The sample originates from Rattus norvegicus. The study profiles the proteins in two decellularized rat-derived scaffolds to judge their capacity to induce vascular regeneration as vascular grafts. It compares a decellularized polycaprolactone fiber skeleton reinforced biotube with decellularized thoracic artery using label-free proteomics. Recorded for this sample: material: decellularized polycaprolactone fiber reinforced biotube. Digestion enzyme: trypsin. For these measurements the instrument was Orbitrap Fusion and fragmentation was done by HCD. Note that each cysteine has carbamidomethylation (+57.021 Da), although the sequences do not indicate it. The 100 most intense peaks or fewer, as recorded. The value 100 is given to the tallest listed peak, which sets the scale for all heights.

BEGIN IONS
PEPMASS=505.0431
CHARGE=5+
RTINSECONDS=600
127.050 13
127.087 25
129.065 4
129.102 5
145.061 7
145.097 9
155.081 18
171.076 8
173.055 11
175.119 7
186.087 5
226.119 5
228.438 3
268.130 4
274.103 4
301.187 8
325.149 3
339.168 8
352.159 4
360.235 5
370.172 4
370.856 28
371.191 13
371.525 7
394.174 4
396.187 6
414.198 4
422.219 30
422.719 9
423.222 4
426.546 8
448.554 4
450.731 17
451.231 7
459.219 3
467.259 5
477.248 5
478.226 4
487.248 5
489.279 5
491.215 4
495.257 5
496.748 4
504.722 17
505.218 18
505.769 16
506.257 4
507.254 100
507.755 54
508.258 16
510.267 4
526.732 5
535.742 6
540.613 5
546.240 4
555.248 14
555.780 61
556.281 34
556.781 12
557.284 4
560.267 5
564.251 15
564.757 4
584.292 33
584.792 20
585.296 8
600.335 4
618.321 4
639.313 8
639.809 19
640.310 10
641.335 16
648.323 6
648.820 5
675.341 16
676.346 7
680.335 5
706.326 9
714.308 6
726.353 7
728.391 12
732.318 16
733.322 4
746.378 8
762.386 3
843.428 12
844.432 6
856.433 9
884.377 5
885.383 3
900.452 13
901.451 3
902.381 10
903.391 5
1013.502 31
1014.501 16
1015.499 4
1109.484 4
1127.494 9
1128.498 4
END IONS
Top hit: unidentified